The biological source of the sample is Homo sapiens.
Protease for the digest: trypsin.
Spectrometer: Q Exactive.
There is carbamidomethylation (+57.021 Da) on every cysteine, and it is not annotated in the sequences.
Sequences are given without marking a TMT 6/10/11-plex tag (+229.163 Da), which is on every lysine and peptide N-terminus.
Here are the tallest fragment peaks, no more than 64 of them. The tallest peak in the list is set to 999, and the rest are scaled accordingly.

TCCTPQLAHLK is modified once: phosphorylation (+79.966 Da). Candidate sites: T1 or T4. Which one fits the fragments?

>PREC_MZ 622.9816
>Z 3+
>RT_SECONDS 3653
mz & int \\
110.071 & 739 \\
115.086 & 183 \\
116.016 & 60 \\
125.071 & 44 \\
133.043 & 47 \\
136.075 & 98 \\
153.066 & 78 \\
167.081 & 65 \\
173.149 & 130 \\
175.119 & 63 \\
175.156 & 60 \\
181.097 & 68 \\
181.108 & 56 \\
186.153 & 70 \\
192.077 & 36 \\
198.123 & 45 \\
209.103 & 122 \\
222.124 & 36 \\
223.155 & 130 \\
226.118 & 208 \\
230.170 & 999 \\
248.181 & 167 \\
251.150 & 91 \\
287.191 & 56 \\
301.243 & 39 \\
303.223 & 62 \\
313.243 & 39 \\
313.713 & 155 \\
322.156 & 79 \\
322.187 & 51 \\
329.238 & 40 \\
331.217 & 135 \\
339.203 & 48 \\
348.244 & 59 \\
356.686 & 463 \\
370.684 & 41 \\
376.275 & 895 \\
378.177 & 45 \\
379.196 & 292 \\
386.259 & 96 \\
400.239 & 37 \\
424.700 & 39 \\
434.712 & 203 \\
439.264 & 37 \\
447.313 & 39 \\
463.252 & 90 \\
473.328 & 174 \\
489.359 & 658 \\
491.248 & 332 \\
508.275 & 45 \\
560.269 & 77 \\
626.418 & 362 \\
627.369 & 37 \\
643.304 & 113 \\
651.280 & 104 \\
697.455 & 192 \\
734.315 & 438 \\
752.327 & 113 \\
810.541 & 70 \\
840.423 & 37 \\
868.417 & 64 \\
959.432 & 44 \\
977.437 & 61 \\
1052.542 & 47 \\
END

Putting the modification on T4 matches b1 at 331.217, b2 at 491.248 and b3 at 651.280; putting it on T1 does not. Site: T4. Peptide: TCCT[+79.9663]PQLAHLK.

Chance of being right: 99%
Interpreted peaks: {"376.28": "y1", "489.36": "y2", "626.42": "y3", "313.71": "y3²⁺", "697.46": "y4", "810.54": "y5", "331.22": "b1", "491.25": "b2", "651.28": "b3", "734.32": "b4-H3PO4", "959.43": "b6-H3PO4", "303.22": "a1", "463.25": "a2", "181.11": "internal-AH-CO", "198.12": "internal-PQ-CO", "209.10": "internal-AH", "223.16": "internal-HL-CO", "226.12": "internal-PQ", "251.15": "internal-HL", "322.19": "internal-LAH", "339.20": "internal-PQL", "110.07": "imm(H)", "133.04": "imm(C(cam))", "230.17": "intact tag"}